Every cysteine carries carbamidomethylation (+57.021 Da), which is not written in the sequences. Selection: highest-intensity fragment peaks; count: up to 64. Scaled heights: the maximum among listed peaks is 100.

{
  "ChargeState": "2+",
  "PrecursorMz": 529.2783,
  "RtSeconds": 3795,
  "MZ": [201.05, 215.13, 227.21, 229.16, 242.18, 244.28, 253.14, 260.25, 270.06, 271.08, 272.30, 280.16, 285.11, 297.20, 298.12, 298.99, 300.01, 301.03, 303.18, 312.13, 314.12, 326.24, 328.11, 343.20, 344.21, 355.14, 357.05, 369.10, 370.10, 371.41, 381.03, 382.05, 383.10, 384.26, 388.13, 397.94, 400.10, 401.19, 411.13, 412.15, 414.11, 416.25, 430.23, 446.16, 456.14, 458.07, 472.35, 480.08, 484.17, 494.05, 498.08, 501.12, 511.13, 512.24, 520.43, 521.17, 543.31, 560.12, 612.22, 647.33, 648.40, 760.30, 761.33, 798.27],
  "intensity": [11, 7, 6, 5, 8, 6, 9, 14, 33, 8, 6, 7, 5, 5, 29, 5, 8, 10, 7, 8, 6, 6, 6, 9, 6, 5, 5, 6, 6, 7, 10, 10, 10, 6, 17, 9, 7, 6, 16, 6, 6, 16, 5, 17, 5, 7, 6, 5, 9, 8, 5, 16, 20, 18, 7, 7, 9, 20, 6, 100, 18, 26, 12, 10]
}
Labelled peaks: {"y2 +LK": 260.25, "y3 +W": 446.16, "y4 +N": 560.12, "y5 +S": 647.33, "y6 +L": 760.30, "b2 +(-17.03)-QW": 298.12, "b3 +L": 411.13, "b4 +S": 498.08, "b5 +N": 612.22, "b6 +W": 798.27, "y2-H2O": 242.18, "y4-NH3": 543.31, "b2-H2O": 280.16, "b4-H2O": 480.08, "a2": 270.06, "b3 M+1": 412.15, "y5 M+1": 648.40, "y6 M+1": 761.33}
Proposed sequence: (-17.03)-QWLSNWLK 99%
Modifications: cyclisation to pyroglutamate on the N-terminus
Chemical formula: C52H72N12O12
Theoretical neutral mass: 1056.5393 Da
Precursor error: +2.6 ppm
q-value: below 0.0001
From protein: SkfA peptide export ATP-binding protein SkfE (skfE, O31427)
Organism: Bacillus subtilis
Measured neutral mass: 1056.542 Da

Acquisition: The biological material was derived from Bacillus subtilis subsp. subtilis NCIB 3610 = ATCC 6051 = DSM 10. Sample details: strain: NCIB 3610; material: pellicle biofilm cells; time: 32 h. Proteolysis was carried out with trypsin. Fragmentation type: HCD. Fragment tolerance: 0.5 m/z.